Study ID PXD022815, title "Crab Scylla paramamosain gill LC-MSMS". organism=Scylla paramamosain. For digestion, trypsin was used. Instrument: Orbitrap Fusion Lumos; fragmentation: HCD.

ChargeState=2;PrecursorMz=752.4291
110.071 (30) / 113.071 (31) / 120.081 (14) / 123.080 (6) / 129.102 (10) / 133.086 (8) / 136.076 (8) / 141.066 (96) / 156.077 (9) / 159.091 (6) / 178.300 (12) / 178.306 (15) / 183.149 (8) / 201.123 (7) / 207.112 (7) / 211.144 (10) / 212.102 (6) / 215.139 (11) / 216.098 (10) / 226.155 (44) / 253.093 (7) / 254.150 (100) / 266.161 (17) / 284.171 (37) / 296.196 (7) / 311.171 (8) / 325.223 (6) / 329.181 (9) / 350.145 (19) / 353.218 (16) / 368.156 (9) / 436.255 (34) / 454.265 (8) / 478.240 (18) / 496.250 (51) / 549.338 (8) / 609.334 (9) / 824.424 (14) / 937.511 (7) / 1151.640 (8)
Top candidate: (+43.01)-PLVTLITNLPDHK, probability 0.85
Modified residues: carbamylation on the N-terminus
Error: -1.3 ppm
Explained intensity: 86%
Bonds covered: 9 of 12
Protein: D-dopachrome decarboxylase (O3P69_005629, A0A0K1D9G1)
Residues: 2-14
Protein's organism: Scylla paramamosain
Measured neutral mass: 1502.844 Da
Order not shown by the fragments: T7-N8, P10-D11, H12-K13
Assignments:
110.071 imm. H
113.071 a1
129.102 y1-H2O
141.066 b1
183.149 internal LP-CO
201.123 internal VT
211.144 internal LP
215.139 internal TL
216.098 internal TN
226.155 a2
253.093 internal DH
254.150 b2
266.161 y2-H2O
284.171 y2
311.171 internal ITN-H2O
325.223 a3
329.181 internal ITN
350.145 internal PDH
353.218 b3
436.255 b4-H2O
454.265 b4
478.240 y4-H2O
496.250 y4
549.338 b5-H2O
609.334 y5
824.424 y7
937.511 y8
1151.640 y10